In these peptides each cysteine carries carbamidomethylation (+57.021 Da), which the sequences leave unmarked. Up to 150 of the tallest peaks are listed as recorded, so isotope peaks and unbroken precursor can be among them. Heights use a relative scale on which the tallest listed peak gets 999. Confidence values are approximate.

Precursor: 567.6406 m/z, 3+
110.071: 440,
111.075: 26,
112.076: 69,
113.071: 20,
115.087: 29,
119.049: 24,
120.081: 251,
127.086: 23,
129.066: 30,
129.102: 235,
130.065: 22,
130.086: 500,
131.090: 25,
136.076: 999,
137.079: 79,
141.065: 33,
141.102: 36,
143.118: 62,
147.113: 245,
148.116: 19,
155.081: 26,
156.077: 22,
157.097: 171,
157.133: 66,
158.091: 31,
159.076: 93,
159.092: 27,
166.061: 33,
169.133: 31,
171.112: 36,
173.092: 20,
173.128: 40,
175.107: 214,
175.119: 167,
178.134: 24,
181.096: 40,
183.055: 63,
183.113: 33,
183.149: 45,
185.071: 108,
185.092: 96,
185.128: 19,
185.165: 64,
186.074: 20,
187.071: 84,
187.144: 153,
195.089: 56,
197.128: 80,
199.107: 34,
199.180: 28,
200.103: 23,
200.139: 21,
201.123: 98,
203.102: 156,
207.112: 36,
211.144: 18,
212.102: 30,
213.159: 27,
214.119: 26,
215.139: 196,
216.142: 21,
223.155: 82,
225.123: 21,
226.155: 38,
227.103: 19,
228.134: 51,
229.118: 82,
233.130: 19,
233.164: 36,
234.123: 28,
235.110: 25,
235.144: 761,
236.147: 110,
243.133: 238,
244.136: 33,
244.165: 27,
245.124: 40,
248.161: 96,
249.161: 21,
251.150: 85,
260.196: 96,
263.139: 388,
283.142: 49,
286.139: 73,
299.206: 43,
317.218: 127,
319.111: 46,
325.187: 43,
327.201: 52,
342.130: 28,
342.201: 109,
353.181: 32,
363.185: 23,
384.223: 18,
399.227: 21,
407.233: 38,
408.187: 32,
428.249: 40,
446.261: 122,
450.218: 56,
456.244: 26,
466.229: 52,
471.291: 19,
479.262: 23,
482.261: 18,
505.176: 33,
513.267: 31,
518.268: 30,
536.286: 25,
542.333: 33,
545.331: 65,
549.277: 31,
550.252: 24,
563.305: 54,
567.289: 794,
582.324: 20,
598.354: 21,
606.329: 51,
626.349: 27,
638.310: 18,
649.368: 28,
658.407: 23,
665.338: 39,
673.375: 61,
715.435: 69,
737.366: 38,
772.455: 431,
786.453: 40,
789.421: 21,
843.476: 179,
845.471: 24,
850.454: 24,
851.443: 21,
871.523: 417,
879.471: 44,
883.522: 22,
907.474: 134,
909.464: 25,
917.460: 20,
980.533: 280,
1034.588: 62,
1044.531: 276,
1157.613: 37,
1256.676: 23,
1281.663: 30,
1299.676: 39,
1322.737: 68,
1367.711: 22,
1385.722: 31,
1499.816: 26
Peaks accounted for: 147.113: y1; 260.196: y2; 407.233: y3; 606.329: y5; 737.366: y6; 850.454: y7; 907.474: y8; 1044.531: y9; 1157.613: y10; 1256.676: y11; 1385.722: y12; 203.102: b2; 129.102: y1-H2O; 130.086: y1-NH3; 471.291: y4-CH4SO; 518.268: y4-NH3; 542.333: y5-CH4SO; 786.453: y7-CH4SO; 843.476: y8-CH4SO; 980.533: y9-CH4SO; 1367.711: y12-H2O; 185.092: b2-H2O; 175.107: a2; 342.201: internal IEV; 479.262: internal EVIH; 110.071: immonium H; 111.075: immonium H M+1; 131.090: y1-NH3 M+1; 148.116: y1 M+1
Best candidate: TTIEVIHGLMAQM(ox)IK
Assignment confidence: confident
Calculated mass: 1699.9001 Da; Precursor mass error: -0.1 ppm; Measured neutral mass: 1699.900 Da; Order taken from the database: A11-Q12

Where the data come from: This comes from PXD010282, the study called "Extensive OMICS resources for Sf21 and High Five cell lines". Species in the dataset: Spodoptera frugiperda and Trichoplusia ni. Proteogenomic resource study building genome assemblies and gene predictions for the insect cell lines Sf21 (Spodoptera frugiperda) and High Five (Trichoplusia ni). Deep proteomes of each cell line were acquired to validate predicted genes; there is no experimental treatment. Conditions of this sample: strain: Sf21; material: cells; extract: tryptic peptides, high pH reversed-phase prefractionated; method: MaxQuant Andromeda peak list, HCD FTMS. The proteins had been digested by trypsin. Processing: isotope clusters collapsed and converted to charge 1; other peaks left as measured.